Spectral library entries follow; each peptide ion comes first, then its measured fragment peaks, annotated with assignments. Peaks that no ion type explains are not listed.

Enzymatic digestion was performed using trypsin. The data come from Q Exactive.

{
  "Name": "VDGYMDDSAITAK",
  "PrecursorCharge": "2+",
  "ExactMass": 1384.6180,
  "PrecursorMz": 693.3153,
  "msms": [[104.053,19,"Imm-M"],[129.103,37,"y1-H2O"],[130.087,17,"y1-NH3"],[136.076,100,"Imm-Y"],[147.113,40,"y1"],[187.108,50,"a2"],[215.103,62,"b2"],[218.150,20,"y2"],[272.125,69,"b3"],[319.198,59,"y3"],[336.120,24,"internal DGY"],[590.358,20,"y6"],[705.379,27,"y7"],[820.407,62,"y8"],[951.444,75,"y9"],[1171.532,24,"y11"],[1286.561,16,"y12"]]
}
ID confidence: 0.99

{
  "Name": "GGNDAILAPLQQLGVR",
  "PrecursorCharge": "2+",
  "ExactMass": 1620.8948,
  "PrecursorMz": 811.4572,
  "msms": [[175.119,10,"y1"],[185.128,5,"internal AI"],[229.093,5,"b3"],[230.078,4,"internal ND"],[301.116,4,"internal NDA"],[331.208,4,"y3"],[344.120,10,"b4"],[397.143,5,"b5-H2O"],[398.130,18,"b5-NH3"],[415.157,16,"b5"],[500.246,5,"a6"],[510.229,6,"b6-H2O"],[511.216,12,"b6-NH3"],[528.242,9,"b6"],[624.299,4,"b7-NH3"],[910.548,100,"y8"],[981.585,66,"y9"],[1094.670,74,"y10"],[1207.750,21,"y11"],[1278.799,4,"y12"]]
}
ID confidence: 0.99

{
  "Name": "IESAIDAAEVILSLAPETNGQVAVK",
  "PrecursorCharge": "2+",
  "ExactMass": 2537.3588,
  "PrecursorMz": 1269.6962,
  "msms": [[243.134,8,"b2"],[300.158,8,"internal AID"],[317.219,12,"y3"],[371.193,8,"internal AIDA"],[383.193,13,"b4-H2O"],[401.206,15,"b4"],[416.287,9,"y4"],[601.373,15,"y6"],[627.272,10,"internal PETNGQ"],[629.315,9,"b6"],[700.352,11,"b7"],[715.411,8,"y7"],[771.390,13,"b8"],[816.460,12,"y8"],[900.434,19,"b9"],[981.492,8,"b10-H2O"],[999.501,22,"b10"],[1025.534,8,"y10-NH3"],[1042.555,100,"y10"],[1112.588,9,"b11"],[1113.592,60,"y11"],[1226.676,19,"y12"],[1313.710,33,"y13"],[1426.793,24,"y14"],[1539.881,18,"y15"]]
}
ID confidence: 0.90

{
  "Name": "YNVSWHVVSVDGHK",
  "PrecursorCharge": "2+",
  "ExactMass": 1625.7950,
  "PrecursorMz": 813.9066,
  "msms": [[110.072,66,"Imm-H"],[129.102,18,"y1-H2O"],[136.076,59,"Imm-Y"],[147.113,18,"y1"],[159.092,19,"Imm-W"],[195.088,18,"internal GH"],[261.088,11,"b2-NH3"],[278.114,100,"b2"],[284.171,14,"y2"],[341.192,32,"y3"],[377.184,22,"b3"],[411.177,12,"internal SWH"],[446.203,16,"b4-H2O"],[456.220,12,"y4"],[464.214,14,"b4"],[489.263,18,"y9(2+)"],[510.246,12,"internal VSWH"],[625.818,13,"y11(2+)"],[642.322,37,"y6"],[723.375,12,"y7-H2O"],[741.388,49,"y7"],[759.359,14,"a6"],[787.353,24,"b6"],[804.902,17,"prec-H2O(2+)"],[840.459,46,"y8"],[886.422,20,"b7"],[977.516,55,"y9"],[985.487,13,"b8"],[1163.597,17,"y10"],[1250.631,29,"y11"]]
}
ID confidence: 0.99